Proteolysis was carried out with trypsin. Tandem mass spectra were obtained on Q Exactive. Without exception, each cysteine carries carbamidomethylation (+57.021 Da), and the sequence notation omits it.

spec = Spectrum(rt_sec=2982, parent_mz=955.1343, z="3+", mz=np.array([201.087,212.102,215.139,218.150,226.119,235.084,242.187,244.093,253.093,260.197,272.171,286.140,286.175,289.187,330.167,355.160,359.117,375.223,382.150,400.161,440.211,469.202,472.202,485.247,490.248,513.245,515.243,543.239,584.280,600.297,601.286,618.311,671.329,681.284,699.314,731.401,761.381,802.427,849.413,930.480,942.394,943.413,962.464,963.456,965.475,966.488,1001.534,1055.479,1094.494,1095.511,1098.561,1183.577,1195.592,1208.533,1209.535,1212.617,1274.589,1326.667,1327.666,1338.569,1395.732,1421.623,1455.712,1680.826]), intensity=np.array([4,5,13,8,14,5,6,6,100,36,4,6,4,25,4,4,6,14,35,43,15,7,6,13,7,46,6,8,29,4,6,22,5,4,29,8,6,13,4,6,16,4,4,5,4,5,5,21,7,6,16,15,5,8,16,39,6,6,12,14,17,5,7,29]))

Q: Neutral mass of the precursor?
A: 2862.381 Da, obtained as 3 × (m/z − 1.00728).

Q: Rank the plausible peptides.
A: HDFIAN(deam)GGELKPQENPNAQAIQDDLK
Match probability: 98%
Not ruled out: none found

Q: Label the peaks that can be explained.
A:
ion	m/z
int NP	212.102
int PQ	226.119
b2-H2O	235.084
y2-H2O	242.187
int EN	244.093
b2	253.093
y2	260.197
int PQE	355.160
int QDD	359.117
y3	375.223
b3-H2O	382.150
b3	400.161
int PQEN	469.202
int IQDD	472.202
a4	485.247
y4	490.248
b4	513.245
b5	584.280
y5-H2O	600.297
y5-NH3	601.286
y5	618.311
b6	699.314
y6	731.401
y7	802.427
y8	930.480
b9	942.394
y9	1001.534
b10	1055.479
y10-NH3	1098.561
b11	1183.577
y11-NH3	1195.592
y11	1212.617
y12	1326.667
y13	1455.712
y15	1680.826

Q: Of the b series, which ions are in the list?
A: b2, b3, b4, b5, b6, b9, b10 and b11.

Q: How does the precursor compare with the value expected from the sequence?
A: Since the calculated m/z is 955.1334, the error works out to +0.9 ppm.

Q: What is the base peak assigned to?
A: Peak at m/z 253.093, assigned b2: the first 2 residues (HD), charge 1+.